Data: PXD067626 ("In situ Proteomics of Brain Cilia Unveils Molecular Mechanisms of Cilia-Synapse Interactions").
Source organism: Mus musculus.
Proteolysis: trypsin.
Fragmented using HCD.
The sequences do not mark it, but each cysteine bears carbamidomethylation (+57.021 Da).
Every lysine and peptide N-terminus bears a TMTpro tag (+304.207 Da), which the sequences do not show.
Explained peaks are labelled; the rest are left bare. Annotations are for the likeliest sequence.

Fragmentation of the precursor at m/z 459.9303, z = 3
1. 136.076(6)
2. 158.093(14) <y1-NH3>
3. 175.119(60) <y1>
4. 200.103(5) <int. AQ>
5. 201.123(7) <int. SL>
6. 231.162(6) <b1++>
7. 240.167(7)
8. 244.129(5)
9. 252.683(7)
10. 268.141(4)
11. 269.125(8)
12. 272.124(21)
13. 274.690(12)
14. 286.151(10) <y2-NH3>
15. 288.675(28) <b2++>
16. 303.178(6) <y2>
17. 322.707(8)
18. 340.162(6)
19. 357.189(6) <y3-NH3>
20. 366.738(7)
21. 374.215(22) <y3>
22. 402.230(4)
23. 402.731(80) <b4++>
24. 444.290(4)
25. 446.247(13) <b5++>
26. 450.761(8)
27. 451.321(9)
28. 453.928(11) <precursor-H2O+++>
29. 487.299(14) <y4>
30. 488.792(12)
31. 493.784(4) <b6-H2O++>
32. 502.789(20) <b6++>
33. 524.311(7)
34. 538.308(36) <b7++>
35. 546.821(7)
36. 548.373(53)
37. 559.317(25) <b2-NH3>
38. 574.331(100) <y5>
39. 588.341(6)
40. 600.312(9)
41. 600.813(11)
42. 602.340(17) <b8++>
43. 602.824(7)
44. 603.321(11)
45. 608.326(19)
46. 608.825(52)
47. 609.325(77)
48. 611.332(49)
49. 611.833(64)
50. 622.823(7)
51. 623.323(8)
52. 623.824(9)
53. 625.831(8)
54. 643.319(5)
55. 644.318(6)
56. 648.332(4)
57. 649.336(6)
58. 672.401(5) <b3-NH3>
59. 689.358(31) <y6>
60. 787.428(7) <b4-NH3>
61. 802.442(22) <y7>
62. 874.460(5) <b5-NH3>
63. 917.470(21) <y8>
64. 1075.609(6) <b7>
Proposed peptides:
* RDIDSLAQR, 99%
Mods: only the fixed ones; Chemical formula: C51[13C]7H101N17[15N]2O19; Intensity explained: 51%; Cleavages seen: 8 of 8; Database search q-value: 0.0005; Precursor neutral mass: 1376.769 Da